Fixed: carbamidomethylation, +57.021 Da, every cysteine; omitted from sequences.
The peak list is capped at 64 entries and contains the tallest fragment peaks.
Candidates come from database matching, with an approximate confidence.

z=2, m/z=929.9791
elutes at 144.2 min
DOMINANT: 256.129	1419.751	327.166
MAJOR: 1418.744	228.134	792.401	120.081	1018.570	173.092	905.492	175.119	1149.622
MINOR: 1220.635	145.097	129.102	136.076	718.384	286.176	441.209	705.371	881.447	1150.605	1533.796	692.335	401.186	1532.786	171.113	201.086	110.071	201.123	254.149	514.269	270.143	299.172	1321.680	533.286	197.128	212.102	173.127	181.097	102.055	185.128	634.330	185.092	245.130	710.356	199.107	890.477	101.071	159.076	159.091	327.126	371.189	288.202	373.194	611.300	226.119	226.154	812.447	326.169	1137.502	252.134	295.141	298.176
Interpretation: (fo)-NIANPTAMLLSATNMLR
Est. probability: 0.90
Mods: formylation on the N-terminus | Chemical formula: C78H135N23O25S2 | Monoisotopic mass: 1857.9441 Da | Precursor mass error: -0.2 ppm | Backbone bonds with an ion: 14 of 16 | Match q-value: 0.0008 | Protein match: Isocitrate dehydrogenase [NAD] subunit, mitochondrial (Idh3b, Q91VA7) | Location: 317-333 | Neutral mass: 1857.944 Da | Residues whose order the peaks leave open: N1-I2, N14-M15
Fragment matches: 145.097: internal TA-CO, 159.076: internal SA, 171.113: internal PT-CO, 173.092: internal TA, 173.127: internal LS-CO, 175.119: y(1), 181.097: internal PT-H2O, 185.128: internal IA, 199.107: internal PT, 201.123: internal LS, 212.102: internal NP, 228.134: a(2), 245.130: internal ML, 252.134: internal PTA-H2O, 256.129: b(2), 270.143: internal PTA, 288.202: y(2), 299.172: a(3), 327.166: b(3), 401.186: internal PTAM, 441.209: b(4), 514.269: internal PTAML, 533.286: y(4), 634.330: y(5), 692.335: b(7)-H2O, 705.371: y(6), 710.356: b(7), 792.401: y(7), 905.492: y(8), 1018.570: y(9), 1149.622: y(10), 1220.635: y(11), 1321.680: y(12), 1418.744: y(13), 1419.751: y(13) isotope, 1532.786: y(14), 1533.796: y(14) isotope

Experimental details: Species of origin: Mus musculus. Experimental condition: genotype: wild type; material: forebrain; extract: integral membrane fraction (carbonate-extracted); time: adult. Digestion: trypsin.